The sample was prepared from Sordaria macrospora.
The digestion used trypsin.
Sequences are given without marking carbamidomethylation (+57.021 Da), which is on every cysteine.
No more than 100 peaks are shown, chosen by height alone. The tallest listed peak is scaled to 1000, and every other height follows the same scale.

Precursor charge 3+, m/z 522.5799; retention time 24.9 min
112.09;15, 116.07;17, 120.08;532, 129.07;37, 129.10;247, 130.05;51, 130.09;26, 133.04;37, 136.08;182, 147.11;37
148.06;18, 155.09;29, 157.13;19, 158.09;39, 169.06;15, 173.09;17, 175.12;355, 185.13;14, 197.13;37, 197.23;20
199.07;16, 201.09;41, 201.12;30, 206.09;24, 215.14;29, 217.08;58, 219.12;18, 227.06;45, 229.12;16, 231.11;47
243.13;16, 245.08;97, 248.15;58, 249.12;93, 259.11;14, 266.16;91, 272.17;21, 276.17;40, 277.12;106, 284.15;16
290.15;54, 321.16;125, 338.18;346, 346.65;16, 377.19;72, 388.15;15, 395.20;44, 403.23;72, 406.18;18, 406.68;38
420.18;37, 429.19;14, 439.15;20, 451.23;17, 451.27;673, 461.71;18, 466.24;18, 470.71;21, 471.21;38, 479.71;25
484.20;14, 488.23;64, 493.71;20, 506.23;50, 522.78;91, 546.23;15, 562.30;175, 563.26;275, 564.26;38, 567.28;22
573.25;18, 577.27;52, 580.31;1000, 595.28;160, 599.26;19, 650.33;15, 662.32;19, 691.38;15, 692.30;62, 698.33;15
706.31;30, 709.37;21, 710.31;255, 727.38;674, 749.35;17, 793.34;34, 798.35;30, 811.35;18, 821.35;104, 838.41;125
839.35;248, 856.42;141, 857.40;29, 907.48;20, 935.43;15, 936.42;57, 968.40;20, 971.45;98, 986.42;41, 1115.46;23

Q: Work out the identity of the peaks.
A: 112.09 = immonium R-NH3; 120.08 = immonium F; 136.08 = immonium Y; 158.09 = y1-NH3; 173.09 = int. EA-CO; 175.12 = y1; 201.09 = int. EA; 215.14 = int. EI-CO; 217.08 = int. ED-CO; 227.06 = int. ED-H2O; 243.13 = int. EI; 245.08 = int. ED; 248.15 = b2-H2O; 249.12 = int. EF-CO; 259.11 = int. EF-H2O; 266.16 = b2; 277.12 = int. EF; 321.16 = y2-NH3; 338.18 = y2; 346.65 = b6-H2O²⁺; 377.19 = b3-H2O; 395.20 = b3; 420.18 = b7²⁺; 451.27 = y3; 466.24 = b4; 493.71 = b8²⁺; 562.30 = y4-H2O; 567.28 = a5; 577.27 = b5-H2O; 580.31 = y4; 595.28 = b5; 692.30 = b6-H2O; 706.31 = y11-NH3²⁺; 709.37 = y5-H2O; 710.31 = b6; 727.38 = y5; 821.35 = b7-H2O; 838.41 = y6-H2O; 839.35 = b7; 856.42 = y6; 968.40 = b8-H2O; 971.45 = y7; 986.42 = b8; 1115.46 = b9

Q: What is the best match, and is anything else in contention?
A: HKEAEDEFEIYR
Confidence in the match: 0.99

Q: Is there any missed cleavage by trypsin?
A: Cleavage did not occur after K2; the total is 1.

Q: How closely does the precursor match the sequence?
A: The deviation from the calculated m/z of 522.5792 is +1.3 ppm.